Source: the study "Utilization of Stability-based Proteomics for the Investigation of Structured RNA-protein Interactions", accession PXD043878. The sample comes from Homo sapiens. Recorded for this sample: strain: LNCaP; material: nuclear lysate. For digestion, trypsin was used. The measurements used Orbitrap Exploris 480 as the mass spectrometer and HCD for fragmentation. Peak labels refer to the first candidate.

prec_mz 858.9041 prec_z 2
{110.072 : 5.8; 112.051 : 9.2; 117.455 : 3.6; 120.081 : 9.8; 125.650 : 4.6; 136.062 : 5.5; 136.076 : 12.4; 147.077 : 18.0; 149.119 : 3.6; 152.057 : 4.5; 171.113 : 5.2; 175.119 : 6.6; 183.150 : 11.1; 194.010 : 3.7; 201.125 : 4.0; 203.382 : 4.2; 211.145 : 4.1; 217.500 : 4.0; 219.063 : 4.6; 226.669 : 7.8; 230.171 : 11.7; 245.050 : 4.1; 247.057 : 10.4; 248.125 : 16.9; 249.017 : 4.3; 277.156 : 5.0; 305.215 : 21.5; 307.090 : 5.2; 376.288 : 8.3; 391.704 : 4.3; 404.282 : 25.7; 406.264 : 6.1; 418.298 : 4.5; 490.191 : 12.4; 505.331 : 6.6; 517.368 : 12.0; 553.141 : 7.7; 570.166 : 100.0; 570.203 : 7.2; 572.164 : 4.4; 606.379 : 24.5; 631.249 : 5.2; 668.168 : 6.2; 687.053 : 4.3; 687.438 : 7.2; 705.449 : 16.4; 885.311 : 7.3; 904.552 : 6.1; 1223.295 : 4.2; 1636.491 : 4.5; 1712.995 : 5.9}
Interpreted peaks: y1 +R 175.119; y4 +PC[Methylthio]C[Methylthio] 570.166; y7 +SLD 885.311; b1 +[TMTpro]-V 404.282; b2 +L 517.368; y2-NH3 307.090; y4-NH3 553.141; y5-NH3 668.168; a1 376.288; intact tag 305.215
Top candidate: [TMTpro]-VLISDSLDPC[Methylthio]C[Methylthio]R (confidence 90%)
Share of listed intensity explained: 40%
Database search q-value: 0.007
Protein match: D-3-phosphoglycerate dehydrogenase (PHGDH, O43175)
Taxon: Homo sapiens
Measured neutral mass: 1715.794 Da